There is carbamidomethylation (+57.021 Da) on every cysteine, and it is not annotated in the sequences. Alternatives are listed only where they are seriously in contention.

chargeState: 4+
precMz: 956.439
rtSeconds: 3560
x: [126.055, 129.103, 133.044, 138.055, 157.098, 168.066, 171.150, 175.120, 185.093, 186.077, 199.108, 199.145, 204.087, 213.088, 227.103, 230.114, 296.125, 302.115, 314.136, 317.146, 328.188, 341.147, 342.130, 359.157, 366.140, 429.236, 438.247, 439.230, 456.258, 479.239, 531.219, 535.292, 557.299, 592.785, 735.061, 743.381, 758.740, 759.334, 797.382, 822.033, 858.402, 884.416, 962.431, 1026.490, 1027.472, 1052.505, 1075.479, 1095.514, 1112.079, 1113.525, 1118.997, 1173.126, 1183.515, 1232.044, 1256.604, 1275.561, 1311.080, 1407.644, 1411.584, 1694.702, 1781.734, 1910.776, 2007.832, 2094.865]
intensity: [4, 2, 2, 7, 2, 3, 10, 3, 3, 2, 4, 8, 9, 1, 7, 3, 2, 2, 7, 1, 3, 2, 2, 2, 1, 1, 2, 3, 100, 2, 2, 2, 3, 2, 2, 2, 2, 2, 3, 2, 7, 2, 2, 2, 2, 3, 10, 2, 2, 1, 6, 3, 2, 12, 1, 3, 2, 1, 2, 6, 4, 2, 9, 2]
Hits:
* VVETQWDVSSAASPESPEECARPEEPASPEDPPSR (0.99)
Molecular formula: C160H244N44O63S | Theoretical neutral mass: 3821.6963 Da | Bond coverage: 19 of 34 | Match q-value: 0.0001 | Protein: Kelch repeat and BTB domain-containing protein 11 (Kbtbd11, Q8BNW9) | Organism: Mus musculus
Explained peaks: 133.04 imm. C(cam), 157.10 SP-CO internal, 171.15 a2, 175.12 y1, 185.09 SP internal, 199.11 PE-CO internal, 199.15 b2, 213.09 DP internal, 227.10 PE internal, 230.11 TQ internal, 296.13 SPE-H2O internal, 302.12 WD internal, 314.14 SPE internal, 317.15 SSAA internal, 328.19 b3, 341.15 ETQ-H2O internal, 342.13 PED internal, 359.16 ETQ internal, 429.24 b4, 438.25 y4-H2O, 439.23 y4-NH3, 456.26 y4, 531.22 TQWD internal, 557.30 b5, 743.38 b6, 797.38 y7, 858.40 b7, 884.42 y8, 962.43 y17++, 1026.49 b9-H2O, 1052.51 y10, 1075.48 y19++, 1113.53 b10-H2O, 1119.00 y20++, 1183.52 y21++, 1232.04 y22++, 1275.56 y23++, 1311.08 y24++, 1407.64 y13

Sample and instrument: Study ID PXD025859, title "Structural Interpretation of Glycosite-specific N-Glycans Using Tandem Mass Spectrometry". The sample: organism: Mus musculus; material: brain; treatment: untreated; extract: MAX glycopeptide enrichment. The peptides result from digestion with trypsin. For these measurements the instrument was Orbitrap Fusion Lumos and fragmentation was done by HCD.